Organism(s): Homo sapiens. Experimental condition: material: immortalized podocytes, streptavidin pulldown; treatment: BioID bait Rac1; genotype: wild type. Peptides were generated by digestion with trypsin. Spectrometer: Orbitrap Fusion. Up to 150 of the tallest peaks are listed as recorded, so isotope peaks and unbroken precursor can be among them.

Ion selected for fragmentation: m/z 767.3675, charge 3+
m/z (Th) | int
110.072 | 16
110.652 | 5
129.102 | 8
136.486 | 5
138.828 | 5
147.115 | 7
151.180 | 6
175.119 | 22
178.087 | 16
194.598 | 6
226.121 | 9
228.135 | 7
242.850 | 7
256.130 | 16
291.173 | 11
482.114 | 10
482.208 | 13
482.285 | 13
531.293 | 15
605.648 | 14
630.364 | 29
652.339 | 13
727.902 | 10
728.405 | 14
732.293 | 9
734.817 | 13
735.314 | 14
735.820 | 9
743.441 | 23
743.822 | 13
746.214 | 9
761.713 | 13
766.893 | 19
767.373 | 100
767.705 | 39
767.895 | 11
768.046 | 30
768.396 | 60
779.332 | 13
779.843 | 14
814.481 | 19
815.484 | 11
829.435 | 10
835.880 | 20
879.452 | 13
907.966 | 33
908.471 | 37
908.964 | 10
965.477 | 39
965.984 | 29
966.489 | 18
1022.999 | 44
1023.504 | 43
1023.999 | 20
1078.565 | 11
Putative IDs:
#1 (fo)-NIDDGTSDRPYSHALVAGIDR (leaning)
Marked peaks:
175.119  y1
531.293  y5
630.364  y6
743.441  y7
814.481  y8
727.902  y13^2+
879.452  y16^2+
907.966  y17^2+
965.477  y18^2+
1022.999  y19^2+
256.130  b2
743.822  b13^2+
779.332  b14^2+
835.880  b15^2+
734.817  b13-H2O^2+
735.314  b13-NH3^2+
228.135  a2
767.373  precursor^3+
110.072  immonium H
728.405  y13^2+ iso1
735.820  b13-NH3^2+ iso1
767.705  precursor^3+ iso1
768.046  precursor^3+ iso2
815.484  y8 iso1
908.471  y17^2+ iso1
965.984  y18^2+ iso1
966.489  y18^2+ iso2
1023.504  y19^2+ iso1
1023.999  y19^2+ iso2